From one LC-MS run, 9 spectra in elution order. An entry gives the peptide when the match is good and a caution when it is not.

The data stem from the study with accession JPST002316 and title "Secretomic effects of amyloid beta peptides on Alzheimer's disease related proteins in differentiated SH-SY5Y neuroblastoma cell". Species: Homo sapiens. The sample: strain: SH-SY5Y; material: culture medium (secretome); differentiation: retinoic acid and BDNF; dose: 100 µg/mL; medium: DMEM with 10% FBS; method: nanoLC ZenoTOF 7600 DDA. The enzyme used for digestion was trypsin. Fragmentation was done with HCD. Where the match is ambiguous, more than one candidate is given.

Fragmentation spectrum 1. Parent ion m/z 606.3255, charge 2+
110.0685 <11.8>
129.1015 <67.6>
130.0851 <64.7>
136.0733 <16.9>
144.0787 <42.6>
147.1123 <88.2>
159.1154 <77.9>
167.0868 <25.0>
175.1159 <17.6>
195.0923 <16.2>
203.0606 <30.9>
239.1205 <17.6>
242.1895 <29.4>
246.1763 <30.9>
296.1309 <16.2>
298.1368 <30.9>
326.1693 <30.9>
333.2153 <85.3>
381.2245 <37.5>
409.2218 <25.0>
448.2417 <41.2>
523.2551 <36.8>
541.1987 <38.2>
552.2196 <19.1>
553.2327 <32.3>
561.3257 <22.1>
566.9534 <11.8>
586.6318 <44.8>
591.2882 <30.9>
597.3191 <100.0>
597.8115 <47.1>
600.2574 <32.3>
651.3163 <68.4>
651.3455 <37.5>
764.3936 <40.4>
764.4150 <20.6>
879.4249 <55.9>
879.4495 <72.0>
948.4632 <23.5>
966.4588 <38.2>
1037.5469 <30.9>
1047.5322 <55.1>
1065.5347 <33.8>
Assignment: H(+57.02)TLNQIDSVK 0.65; else (+57.02)-HTLNQIDSVK 0.10
Peak assignments (top candidate): immonium H 110.0685, y1-H2O 129.1015, y1-NH3 130.0851, y1 147.1123, y2 246.1763, b2 296.1309, b5++ 326.1693, y3 333.2153, a3 381.2245, b3 409.2218, y4 448.2417, b4 523.2551, y5 561.3257, prec-H2O++ 597.3191, prec-NH3++ 597.8115, b5 651.3163, b6 764.4150, b7 879.4249, b8-H2O 948.4632, b8 966.4588, b9-H2O 1047.5322, b9 1065.5347

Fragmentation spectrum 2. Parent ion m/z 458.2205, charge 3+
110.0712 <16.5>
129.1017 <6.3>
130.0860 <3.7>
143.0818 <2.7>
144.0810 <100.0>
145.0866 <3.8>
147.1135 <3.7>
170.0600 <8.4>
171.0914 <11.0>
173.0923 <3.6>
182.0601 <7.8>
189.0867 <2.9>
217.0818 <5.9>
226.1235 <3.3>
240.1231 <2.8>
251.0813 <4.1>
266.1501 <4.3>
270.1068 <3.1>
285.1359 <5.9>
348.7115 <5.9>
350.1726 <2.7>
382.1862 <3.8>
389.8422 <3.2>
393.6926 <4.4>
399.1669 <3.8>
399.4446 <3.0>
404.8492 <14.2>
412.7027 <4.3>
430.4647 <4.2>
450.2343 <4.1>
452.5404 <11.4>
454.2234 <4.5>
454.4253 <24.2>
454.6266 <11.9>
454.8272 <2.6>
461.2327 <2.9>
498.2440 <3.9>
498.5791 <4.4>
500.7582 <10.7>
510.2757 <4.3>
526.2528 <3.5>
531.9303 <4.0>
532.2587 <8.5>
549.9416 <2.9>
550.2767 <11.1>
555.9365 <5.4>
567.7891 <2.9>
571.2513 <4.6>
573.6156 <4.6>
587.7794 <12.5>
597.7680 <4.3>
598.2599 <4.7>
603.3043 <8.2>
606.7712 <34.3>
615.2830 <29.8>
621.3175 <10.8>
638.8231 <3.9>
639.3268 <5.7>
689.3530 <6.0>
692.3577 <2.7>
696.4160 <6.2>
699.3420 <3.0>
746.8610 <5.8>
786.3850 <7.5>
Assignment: (+26.02)-WC(+57.02)TISTHEANK 0.40
Peak assignments: immonium H 110.0712, y1-H2O 129.1017, y1-NH3 130.0860, y1 147.1135, y6++ 350.1726, y7++ 393.6926, y8++ 450.2343, prec-NH3+++ 452.5404, y4 461.2327, y9++ 500.7582, y6 699.3420, y7 786.3850

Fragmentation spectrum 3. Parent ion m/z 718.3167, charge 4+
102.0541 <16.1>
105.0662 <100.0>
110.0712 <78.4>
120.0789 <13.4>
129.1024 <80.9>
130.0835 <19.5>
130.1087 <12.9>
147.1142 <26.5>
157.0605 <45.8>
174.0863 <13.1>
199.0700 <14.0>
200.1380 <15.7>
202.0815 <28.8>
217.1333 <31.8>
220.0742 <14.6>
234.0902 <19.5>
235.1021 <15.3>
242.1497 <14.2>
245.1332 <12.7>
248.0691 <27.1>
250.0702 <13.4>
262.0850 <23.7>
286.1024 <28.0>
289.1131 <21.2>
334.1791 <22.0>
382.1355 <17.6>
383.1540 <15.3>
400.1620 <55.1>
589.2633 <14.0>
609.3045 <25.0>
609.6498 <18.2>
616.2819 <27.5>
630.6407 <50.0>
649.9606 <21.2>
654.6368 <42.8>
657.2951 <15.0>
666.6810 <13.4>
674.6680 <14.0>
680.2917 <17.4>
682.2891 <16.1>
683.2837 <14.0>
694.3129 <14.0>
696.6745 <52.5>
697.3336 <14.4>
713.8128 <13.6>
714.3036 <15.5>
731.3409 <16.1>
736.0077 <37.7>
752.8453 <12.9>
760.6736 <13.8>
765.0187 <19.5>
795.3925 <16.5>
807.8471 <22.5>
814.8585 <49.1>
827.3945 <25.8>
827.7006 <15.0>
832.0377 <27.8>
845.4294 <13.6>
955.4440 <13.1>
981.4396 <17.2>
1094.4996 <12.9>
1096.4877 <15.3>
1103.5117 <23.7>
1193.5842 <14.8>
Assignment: SC(+57.02)ESNSPFPVHPGTPEC(+57.02)C(+71.04)THEGLEK 0.30
Peak assignments: immonium E 102.0541, immonium H 110.0712, immonium F 120.0789, y1-H2O 129.1024, y1 147.1142, a2 220.0742, b2 248.0691, internal SNS 289.1131, y15+++ 589.2633, y17+++ 654.6368, prec-H2O++++ 713.8128, y19+++ 736.0077, y20+++ 765.0187, y7-H2O 795.3925, y14++ 814.8585, y22+++ 832.0377, y17++ 981.4396, y19-H2O++ 1094.4996, y19++ 1103.5117

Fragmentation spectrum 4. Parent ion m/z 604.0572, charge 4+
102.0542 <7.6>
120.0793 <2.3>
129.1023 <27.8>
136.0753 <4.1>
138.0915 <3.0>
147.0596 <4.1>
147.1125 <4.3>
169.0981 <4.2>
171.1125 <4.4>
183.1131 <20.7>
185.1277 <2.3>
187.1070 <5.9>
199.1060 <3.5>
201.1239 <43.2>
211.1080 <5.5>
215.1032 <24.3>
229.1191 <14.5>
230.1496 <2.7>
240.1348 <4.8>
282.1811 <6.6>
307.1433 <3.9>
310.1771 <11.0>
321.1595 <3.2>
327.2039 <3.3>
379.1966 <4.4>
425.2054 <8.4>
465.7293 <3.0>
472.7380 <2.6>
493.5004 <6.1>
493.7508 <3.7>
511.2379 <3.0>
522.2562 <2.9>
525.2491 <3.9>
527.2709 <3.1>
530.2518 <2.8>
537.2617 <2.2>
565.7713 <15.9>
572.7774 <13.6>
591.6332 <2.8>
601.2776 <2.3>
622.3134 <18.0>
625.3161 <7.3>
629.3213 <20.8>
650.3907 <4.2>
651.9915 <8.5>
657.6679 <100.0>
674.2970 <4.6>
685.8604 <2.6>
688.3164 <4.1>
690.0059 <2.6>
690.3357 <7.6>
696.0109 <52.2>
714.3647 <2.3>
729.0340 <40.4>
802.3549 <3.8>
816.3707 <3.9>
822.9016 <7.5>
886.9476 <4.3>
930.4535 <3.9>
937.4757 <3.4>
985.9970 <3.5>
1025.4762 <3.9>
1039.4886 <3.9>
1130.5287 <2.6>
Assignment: EVVDPTKC(+57.02)NLLAE(+14.02)KQYGFC(+57.02)K 0.50; else EVVDPTK(+14.02)C(+57.02)NLLAEKQYGFC(+57.02)K 0.05
Peak assignments (top candidate): a1 102.0542, immonium F 120.0793, y1-H2O 129.1023, immonium Y 136.0753, y1 147.1125, internal LA 185.1277, internal VD-CO 187.1070, a2 201.1239, b2-H2O 211.1080, internal VD 215.1032, b2 229.1191, internal TK 230.1496, y2 307.1433, b3-H2O 310.1771, internal PTK 327.2039, b4-H2O 425.2054, y7++ 465.7293, y4 511.2379, b5-H2O 522.2562, y8++ 537.2617, y9++ 572.7774, y14+++ 591.6332, internal PTKC(+57.02)N 601.2776, y15+++ 625.3161, y10++ 629.3213, y16+++ 657.6679, y5 674.2970, y11++ 685.8604, y17+++ 696.0109, internal PTKC(+57.02)NL 714.3647, y18+++ 729.0340, y6 802.3549, y13++ 822.9016, y14++ 886.9476, y7 930.4535, y15++ 937.4757, y16++ 985.9970, b9-H2O 1025.4762

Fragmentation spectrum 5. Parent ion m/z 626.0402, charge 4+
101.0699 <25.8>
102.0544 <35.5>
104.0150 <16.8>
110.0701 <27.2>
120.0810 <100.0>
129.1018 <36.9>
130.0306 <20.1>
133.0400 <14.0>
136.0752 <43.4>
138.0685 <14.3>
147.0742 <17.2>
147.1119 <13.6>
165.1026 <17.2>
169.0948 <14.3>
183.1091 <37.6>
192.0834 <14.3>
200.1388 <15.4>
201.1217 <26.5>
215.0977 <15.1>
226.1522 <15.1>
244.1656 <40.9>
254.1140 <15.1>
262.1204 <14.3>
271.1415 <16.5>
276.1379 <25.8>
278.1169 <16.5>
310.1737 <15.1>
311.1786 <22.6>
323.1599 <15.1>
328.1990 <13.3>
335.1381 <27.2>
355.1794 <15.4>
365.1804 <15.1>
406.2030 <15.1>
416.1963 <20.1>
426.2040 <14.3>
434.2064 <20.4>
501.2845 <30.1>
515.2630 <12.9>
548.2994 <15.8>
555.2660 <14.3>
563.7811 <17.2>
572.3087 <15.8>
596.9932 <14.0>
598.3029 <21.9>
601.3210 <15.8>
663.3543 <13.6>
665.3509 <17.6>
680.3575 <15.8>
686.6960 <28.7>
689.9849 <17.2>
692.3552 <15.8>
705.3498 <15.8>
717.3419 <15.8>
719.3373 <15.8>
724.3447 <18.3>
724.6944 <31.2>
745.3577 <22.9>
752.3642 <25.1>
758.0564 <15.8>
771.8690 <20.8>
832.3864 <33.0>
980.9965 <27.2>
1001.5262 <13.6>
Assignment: YNGVFQEC(+57.02)C(+71.04)QAEDKGAC(+57.02)LLPK 0.85
Formula: C106H165N29O35S3 | From protein: Albumin (ALB, P02769)
Peak assignments: immonium E 102.0544, immonium F 120.0810, y1-H2O 129.1018, immonium Y 136.0752, y1 147.1119, y2 244.1656, internal NGV 271.1415, b2 278.1169, b3 335.1381, b4-H2O 416.1963, b4 434.2064, y9++ 501.2845, y14+++ 555.2660, y11++ 601.3210, y12++ 665.3509, y17+++ 689.9849, y13++ 752.3642, y14++ 832.3864, y9 1001.5262

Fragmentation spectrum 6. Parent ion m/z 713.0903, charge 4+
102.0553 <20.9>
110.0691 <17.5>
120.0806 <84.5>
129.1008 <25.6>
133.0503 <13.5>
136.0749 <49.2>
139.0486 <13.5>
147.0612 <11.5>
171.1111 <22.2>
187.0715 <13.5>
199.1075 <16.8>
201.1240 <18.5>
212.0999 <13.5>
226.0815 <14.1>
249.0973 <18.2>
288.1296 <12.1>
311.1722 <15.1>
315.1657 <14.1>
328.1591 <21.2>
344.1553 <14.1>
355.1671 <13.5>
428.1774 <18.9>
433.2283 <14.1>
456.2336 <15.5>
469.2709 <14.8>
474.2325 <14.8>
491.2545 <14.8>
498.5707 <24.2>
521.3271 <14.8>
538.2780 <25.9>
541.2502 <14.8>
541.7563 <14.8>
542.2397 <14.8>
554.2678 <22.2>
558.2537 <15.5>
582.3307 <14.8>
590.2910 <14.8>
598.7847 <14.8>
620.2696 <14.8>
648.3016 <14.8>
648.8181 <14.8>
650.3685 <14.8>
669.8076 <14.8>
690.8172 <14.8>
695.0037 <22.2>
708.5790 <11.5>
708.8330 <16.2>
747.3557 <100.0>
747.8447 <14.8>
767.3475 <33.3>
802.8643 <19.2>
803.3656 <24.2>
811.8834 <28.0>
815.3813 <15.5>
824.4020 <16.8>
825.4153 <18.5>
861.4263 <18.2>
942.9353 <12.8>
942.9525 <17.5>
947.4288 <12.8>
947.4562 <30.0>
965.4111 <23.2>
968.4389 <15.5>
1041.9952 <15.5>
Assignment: HQPQEFPTYVEPTNDEIC(+71.04)EAFRK 0.40
Peak assignments: immonium E 102.0553, immonium H 110.0691, immonium F 120.0806, y1-H2O 129.1008, immonium Y 136.0749, internal PT-CO 171.1111, internal PT 199.1075, b2-NH3 249.0973, internal PTND 428.1774, y12+++ 498.5707, y4 521.3271, b5 620.2696, y10++ 648.3016, y5 650.3685, b11-H2O++ 669.8076, y17+++ 695.0037, prec-H2O++++ 708.5790, prec-NH3++++ 708.8330, y12++ 747.3557, b6 767.3475, y13-H2O++ 802.8643, y13-NH3++ 803.3656, y13++ 811.8834, y6 824.4020, y14++ 861.4263, y15++ 942.9353, b8-H2O 947.4288, y17++ 1041.9952

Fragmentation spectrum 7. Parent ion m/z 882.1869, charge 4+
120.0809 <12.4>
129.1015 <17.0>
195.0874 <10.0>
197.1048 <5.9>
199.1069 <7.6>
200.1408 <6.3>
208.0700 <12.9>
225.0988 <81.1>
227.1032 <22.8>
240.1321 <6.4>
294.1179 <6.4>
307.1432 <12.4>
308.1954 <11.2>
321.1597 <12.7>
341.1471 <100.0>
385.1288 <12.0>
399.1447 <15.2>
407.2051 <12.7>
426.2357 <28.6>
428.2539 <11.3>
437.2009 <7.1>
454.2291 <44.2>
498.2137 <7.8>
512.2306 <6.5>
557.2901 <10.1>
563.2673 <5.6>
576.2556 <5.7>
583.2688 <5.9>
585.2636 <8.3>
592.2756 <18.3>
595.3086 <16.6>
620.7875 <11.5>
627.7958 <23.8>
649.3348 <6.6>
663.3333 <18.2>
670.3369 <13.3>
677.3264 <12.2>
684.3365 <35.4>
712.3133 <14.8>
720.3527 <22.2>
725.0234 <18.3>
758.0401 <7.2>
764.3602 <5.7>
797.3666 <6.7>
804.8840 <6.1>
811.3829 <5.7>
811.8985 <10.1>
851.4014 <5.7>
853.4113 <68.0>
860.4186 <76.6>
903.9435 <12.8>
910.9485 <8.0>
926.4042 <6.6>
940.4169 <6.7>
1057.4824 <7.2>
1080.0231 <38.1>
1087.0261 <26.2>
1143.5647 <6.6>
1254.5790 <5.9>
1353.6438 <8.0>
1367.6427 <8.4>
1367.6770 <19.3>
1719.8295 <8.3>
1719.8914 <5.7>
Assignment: unidentified

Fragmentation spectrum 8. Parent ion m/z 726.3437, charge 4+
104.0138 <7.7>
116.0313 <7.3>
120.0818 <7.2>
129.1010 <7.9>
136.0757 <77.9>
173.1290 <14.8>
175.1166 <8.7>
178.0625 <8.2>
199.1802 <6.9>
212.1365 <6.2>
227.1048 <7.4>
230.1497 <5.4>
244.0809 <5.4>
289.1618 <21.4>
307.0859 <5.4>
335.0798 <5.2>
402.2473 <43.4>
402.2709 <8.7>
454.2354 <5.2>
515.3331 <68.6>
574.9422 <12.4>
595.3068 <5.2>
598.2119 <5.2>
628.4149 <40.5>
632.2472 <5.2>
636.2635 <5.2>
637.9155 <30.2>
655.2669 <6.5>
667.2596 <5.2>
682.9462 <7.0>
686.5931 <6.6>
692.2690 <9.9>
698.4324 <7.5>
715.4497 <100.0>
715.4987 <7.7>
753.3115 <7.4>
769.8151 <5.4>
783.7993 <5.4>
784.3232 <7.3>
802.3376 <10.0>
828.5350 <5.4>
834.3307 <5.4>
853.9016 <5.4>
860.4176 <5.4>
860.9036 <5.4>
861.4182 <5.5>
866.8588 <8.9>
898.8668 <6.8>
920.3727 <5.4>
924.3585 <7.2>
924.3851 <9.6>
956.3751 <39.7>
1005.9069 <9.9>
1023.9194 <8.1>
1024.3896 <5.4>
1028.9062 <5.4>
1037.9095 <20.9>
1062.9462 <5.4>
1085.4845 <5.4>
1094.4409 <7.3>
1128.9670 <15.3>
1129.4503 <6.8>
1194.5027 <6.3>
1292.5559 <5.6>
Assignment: C(+71.04)C(+57.02)TKPESERM(+15.99)PC(+57.02)TEDYLSLILNR 0.85
Formula: C119H196N34O42S4 | From protein: Albumin (ALB, P02769)
Peak assignments: immonium Y 136.0757, y1 175.1166, internal PE 227.1048, internal TK 230.1497, y2 289.1618, a2 307.0859, b2 335.0798, y3 402.2473, y4 515.3331, y5 628.4149, b15+++ 637.9155, b10++ 655.2669, b16+++ 692.2690, y6-NH3 698.4324, y6 715.4497, b12++ 783.7993, y7 828.5350, b13++ 834.3307, b14++ 898.8668, b15++ 956.3751, b16-H2O++ 1028.9062, b16++ 1037.9095, b17++ 1094.4409, b18-H2O++ 1128.9670, b18-NH3++ 1129.4503, b19++ 1194.5027

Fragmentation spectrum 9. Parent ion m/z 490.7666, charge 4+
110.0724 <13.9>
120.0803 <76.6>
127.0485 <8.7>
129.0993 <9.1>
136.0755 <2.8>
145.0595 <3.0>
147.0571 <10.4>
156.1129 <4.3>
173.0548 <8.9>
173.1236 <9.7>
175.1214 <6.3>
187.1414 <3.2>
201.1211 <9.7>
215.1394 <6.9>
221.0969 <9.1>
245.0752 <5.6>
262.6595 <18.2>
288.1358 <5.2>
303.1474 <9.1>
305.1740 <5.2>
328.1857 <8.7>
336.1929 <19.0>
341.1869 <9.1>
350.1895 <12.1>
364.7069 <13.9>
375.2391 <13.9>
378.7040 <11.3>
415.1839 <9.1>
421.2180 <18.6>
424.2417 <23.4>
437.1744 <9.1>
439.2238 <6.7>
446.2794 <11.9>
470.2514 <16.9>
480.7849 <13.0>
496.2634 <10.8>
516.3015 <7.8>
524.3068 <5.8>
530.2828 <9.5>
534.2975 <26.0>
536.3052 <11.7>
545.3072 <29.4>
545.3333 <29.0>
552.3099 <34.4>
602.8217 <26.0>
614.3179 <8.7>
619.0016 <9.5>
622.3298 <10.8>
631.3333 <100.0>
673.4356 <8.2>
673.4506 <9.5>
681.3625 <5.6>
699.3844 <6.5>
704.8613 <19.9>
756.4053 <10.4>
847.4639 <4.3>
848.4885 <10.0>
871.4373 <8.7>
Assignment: SLHTLFGDELC(+57.02)K(+14.02)VASLR 0.75; else SLHTLFGDE(+14.02)LC(+57.02)KVASLR 0.15
From protein: Albumin (ALB, P02769)
Peak assignments (top candidate): immonium H 110.0724, immonium F 120.0803, internal GD-CO 145.0595, internal GD 173.0548, y1 175.1214, b2 201.1211, internal TL 215.1394, internal DE 245.0752, internal C(+57.02)K(+14.02) 303.1474, b6-H2O++ 341.1869, b6++ 350.1895, y3 375.2391, b7++ 378.7040, internal GDEL 415.1839, y11+++ 421.2180, y7++ 424.2417, b4 439.2238, y4 446.2794, y12+++ 470.2514, y8++ 480.7849, b5-H2O 534.2975, y9-H2O++ 536.3052, y9++ 545.3072, y5 545.3333, b5 552.3099, y10++ 602.8217, y11-H2O++ 622.3298, y11++ 631.3333, b6-H2O 681.3625, b6 699.3844, y12++ 704.8613, b7 756.4053, b8 871.4373